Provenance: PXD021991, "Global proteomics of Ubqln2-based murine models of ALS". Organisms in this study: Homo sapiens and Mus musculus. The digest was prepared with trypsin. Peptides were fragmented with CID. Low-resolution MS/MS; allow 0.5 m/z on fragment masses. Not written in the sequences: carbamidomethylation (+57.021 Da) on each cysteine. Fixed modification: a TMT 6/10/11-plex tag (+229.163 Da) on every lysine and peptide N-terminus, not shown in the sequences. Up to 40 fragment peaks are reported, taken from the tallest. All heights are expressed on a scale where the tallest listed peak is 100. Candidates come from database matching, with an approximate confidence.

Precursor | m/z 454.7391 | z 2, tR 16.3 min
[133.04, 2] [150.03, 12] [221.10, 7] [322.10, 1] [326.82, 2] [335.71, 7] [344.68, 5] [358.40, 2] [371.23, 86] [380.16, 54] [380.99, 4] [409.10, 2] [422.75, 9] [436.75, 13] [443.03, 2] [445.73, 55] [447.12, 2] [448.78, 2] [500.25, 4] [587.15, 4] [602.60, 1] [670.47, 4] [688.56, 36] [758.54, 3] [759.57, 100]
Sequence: AAQSTAM (98%)
Molecular formula: C34[13C]4H66N9[15N]O13S
Error: +0.0 ppm
Explained intensity: 45%
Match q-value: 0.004
Termini: one end was not made by the enzyme
Order not fixed by the main ion series: A1-Q3
Assigned peaks:
[133.04, 2][unassigned] [150.03, 12][y1+] [221.10, 7][y2+] [322.10, 1][y3+] [326.82, 2][unassigned] [335.71, 7][unassigned] [344.68, 5][unassigned] [358.40, 2][unassigned] [371.23, 86][unassigned] [380.16, 54][unassigned] [380.99, 4][unassigned] [409.10, 2][y4+] [422.75, 9][unassigned] [436.75, 13][unassigned] [443.03, 2][unassigned] [445.73, 55][parent-H2O++] [447.12, 2][unassigned] [448.78, 2][unassigned] [500.25, 4][b3+] [587.15, 4][b4+] [602.60, 1][unassigned] [670.47, 4][b5-H2O+] [688.56, 36][unassigned] [758.54, 3][unassigned] [759.57, 100][b6+]